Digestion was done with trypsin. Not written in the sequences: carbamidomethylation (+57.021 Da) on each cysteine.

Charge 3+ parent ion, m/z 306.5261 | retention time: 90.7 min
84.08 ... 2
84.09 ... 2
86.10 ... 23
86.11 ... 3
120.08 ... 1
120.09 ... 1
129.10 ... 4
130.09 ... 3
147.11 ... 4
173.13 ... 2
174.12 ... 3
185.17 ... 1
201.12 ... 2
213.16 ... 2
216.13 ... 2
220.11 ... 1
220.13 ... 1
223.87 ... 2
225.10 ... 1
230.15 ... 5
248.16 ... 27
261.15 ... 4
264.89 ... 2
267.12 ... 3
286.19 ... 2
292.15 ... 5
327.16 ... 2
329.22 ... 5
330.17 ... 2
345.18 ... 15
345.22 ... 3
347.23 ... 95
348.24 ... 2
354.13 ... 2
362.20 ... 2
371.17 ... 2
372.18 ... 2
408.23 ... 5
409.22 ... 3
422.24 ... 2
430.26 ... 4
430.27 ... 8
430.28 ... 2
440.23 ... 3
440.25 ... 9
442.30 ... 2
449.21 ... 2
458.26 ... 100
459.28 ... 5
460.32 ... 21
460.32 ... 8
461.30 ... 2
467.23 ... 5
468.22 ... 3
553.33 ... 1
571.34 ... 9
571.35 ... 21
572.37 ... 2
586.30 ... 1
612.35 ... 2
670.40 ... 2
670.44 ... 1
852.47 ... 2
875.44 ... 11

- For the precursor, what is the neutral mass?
  916.556 Da [(m/z − 1.00728) × 3].

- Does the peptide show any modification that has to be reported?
  No modifications to list.

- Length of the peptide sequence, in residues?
  8 residues in total.

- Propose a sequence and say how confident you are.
  KSEILVTK (very strong)

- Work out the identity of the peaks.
  m/z 458.26: b4
m/z 347.23: y3
m/z 248.16: y2
m/z 86.10: imm. L/I
m/z 571.35: b5
m/z 460.32: y4
m/z 345.18: b3
m/z 440.25: b4-H2O
m/z 430.27: a4
m/z 329.22: y3-H2O
m/z 230.15: y2-H2O
m/z 147.11: y1
m/z 129.10: y1-H2O
m/z 130.09: y1-NH3
m/z 174.12: y3++
m/z 327.16: b3-H2O
m/z 173.13: int. VT-CO
m/z 216.13: b2
m/z 670.40: b6
m/z 442.30: y4-H2O
m/z 201.12: int. VT
m/z 553.33: b5-H2O

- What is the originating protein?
  Putative biopolymer transport protein ExbB-like 2 (HP_1445, O25986, Helicobacter pylori), residues 124 to 131.

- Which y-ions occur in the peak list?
  y1, y2, y3 and y4.